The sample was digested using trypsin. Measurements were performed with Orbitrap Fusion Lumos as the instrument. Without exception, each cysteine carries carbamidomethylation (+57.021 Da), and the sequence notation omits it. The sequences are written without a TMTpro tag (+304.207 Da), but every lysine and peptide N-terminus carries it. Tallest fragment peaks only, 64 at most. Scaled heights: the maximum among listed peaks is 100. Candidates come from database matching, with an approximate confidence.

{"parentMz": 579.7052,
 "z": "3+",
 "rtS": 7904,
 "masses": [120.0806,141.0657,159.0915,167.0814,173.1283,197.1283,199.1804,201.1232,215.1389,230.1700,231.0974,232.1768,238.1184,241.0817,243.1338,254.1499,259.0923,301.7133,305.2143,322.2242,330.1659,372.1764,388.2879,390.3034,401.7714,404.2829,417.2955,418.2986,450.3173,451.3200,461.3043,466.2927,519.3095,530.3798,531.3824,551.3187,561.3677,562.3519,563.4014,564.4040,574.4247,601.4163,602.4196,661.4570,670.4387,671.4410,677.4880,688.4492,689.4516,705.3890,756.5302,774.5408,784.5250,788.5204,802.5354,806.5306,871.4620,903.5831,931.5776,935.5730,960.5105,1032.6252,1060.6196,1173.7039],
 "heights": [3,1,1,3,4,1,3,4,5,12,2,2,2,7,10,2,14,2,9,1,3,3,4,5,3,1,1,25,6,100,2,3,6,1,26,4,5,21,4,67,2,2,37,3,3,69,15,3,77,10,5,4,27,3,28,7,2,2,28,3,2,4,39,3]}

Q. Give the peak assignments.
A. 451.32 y1+ +K | 564.40 y2+ +I | 677.49 y3+ +L | 806.53 y4+ +E | 935.57 y5+ +E | 418.30 b1+ +L | 531.38 b2+ +L | 602.42 b3+ +A | 689.45 b4+ +S | 802.54 b5+ +L | 931.58 b6+ +E | 1060.62 b7+ +E | 1173.70 b8+ +L | 788.52 y4-H2O+ | 671.44 b4-H2O+ | 784.53 b5-H2O+ | 390.30 a1+ | 574.42 a3+ | 661.46 a4+ | 774.54 a5+ | 903.58 a6+ | 1032.63 a7+ | 173.13 SL-CO internal | 201.12 SL internal | 215.14 LE-CO internal | 231.10 EE-CO internal | 241.08 EE-H2O internal | 243.13 LE internal | 259.09 EE internal | 330.17 SLE internal | 372.18 LEE internal | 305.21 tag ion

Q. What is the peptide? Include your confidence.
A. LLASLEELIK
Match probability: 99%

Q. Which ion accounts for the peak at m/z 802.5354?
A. m/z 802.5354 represents b5+, namely the first 5 residues (LLASL), charge 1+.

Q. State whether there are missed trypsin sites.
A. Missed cleavages: none.

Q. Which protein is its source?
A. Utrophin (Utrn, E9Q6R7), residues 2562 to 2571 (shared; other genes: 1).

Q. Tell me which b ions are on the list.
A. b1, b2, b3, b4, b5, b6, b7 and b8.